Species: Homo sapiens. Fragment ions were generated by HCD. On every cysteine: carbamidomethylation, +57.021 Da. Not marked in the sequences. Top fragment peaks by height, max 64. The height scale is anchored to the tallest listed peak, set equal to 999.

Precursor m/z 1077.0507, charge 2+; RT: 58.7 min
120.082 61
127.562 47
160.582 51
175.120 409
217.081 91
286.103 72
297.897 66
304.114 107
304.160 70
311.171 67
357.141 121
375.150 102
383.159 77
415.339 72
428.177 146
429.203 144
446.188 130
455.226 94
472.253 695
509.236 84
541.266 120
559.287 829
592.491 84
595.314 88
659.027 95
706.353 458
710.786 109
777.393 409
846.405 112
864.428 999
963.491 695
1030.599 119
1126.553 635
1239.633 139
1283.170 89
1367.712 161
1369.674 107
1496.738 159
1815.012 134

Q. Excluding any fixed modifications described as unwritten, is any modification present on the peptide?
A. No, none to report.

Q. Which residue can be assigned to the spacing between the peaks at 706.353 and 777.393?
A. A gap of 71.040 fits alanine (A), residue mass 71.037.

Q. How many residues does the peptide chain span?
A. Number of residues: 20.

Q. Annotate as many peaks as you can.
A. 120.082 imm. F, 175.120 y_1, 217.081 int(TD), 286.103 int(STD-H2O), 304.114 int(STD), 304.160 y_2, 375.150 int(STDA), 455.226 y_4-NH3, 472.253 y_4, 541.266 y_5-H2O, 559.287 y_5, 706.353 y_6, 777.393 y_7, 846.405 y_8-H2O, 864.428 y_8, 963.491 y_9, 1126.553 y_10, 1239.633 y_11, 1367.712 y_12

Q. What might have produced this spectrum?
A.
1. VSTDAALQQLYVSAFSPAER - very strong, 99%

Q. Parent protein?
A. Archaemetzincin-1 (AMZ1, Q400G9), residues 22 to 41.

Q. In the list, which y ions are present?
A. y1, y2, y4, y5, y6, y7, y8, y9, y10, y11 and y12.

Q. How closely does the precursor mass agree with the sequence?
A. That is an error of +3.2 ppm, since the calculated m/z is 1077.0473.